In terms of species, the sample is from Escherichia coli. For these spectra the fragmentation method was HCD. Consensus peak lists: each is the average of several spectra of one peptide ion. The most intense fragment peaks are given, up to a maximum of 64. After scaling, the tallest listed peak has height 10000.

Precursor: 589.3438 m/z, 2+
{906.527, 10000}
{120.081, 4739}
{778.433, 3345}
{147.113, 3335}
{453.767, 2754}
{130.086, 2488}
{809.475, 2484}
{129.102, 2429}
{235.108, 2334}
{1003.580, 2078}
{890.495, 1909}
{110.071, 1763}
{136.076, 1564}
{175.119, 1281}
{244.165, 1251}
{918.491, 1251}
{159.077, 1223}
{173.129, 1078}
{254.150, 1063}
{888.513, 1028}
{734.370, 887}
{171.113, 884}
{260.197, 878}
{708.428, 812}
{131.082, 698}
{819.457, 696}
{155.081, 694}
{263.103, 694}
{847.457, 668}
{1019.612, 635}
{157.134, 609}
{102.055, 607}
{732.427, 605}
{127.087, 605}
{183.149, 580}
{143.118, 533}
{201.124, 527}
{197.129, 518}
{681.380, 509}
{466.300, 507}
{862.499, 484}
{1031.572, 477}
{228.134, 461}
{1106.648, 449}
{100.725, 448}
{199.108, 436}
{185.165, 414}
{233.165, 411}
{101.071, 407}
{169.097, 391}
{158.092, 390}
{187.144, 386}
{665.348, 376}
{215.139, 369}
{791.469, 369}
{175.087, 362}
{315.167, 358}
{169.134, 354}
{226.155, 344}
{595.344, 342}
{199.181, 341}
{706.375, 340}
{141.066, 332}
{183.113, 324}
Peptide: ASLPTIELALK, carrying a sodium ion in place of a proton (+21.982 Da) at an undetermined site
Match probability: 99%
Also possible: none
Protein's organism: Escherichia coli
Labelled peaks: 147.113 y1 | 260.197 y2 | 595.344 y5 | 708.428 y6 | 809.475 y7 | 906.527 y8 | 453.767 y8^2 | 1019.612 y9 | 1106.648 y10 | 159.077 b2 | 734.370 b7 | 847.457 b8 | 918.491 b9 | 1031.572 b10 | 129.102 y1-18 | 130.086 y1-17 | 791.469 y7-18 | 888.513 y8-18 | 141.066 b2-18 | 254.150 b3-18 | 131.082 a2 | 244.165 a3 | 706.375 a7 | 819.457 a8 | 890.495 a9 | 1003.580 a10 | 171.113 internal PT-28 | 173.129 internal SL-28 | 183.113 internal SL-18 | 187.144 internal TI-28 | 197.129 internal TI-18 | 199.108 internal PT | 201.124 internal SL | 215.139 internal TI